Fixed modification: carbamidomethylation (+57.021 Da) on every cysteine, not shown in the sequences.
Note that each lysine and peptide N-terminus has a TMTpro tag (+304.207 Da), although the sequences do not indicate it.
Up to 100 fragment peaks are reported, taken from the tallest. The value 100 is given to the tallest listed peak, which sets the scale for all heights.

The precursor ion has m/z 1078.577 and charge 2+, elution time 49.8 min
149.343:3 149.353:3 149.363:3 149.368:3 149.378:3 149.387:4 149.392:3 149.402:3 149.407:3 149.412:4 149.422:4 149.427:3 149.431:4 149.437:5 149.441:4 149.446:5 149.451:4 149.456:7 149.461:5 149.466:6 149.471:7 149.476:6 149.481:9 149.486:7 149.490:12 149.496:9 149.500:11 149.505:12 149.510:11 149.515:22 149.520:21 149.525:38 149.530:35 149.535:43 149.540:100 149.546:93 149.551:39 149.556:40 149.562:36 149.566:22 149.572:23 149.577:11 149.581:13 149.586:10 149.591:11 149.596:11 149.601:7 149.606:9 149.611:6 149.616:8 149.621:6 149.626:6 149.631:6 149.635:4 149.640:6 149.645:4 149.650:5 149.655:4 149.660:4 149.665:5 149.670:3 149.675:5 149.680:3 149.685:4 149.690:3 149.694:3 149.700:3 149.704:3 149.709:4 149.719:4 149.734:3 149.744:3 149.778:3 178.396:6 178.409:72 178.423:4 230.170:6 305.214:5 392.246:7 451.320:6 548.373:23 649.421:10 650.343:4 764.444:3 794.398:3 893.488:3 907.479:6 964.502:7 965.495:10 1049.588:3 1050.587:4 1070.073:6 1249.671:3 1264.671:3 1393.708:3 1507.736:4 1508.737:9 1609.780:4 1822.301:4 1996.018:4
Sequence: SGGGSSGLGLWEDTPK [90%]
Modified residues: only the fixed ones; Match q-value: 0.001; Organism: Homo sapiens; Order taken from the database: G2-S5, S6-G7, L10-W11
Peak assignments: 451.320 -> y1, 548.373 -> y2, 649.421 -> y3, 764.444 -> y4, 893.488 -> y5, 1249.671 -> y8, 392.246 -> b1, 650.343 -> b5, 794.398 -> b7, 907.479 -> b8, 964.502 -> b9, 1507.736 -> b13, 1070.073 -> parent-NH3++, 305.214 -> whole tag

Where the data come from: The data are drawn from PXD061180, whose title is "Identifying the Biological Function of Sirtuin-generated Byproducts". The sample was obtained from Homo sapiens. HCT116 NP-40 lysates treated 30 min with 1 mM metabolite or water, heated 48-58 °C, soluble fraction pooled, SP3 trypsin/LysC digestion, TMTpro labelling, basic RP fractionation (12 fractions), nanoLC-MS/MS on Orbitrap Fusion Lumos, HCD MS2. The sample: strain: HCT116; material: cell lysate; extract: soluble fraction after 48-58 °C heat gradient; multiplexed treatments: water control, O-acetyl-ADP-ribose, ADP-ribose, nicotinamide, NAD, AMP (1 mM each). Cleavage enzyme: trypsin. Setup: Orbitrap Fusion Lumos, HCD.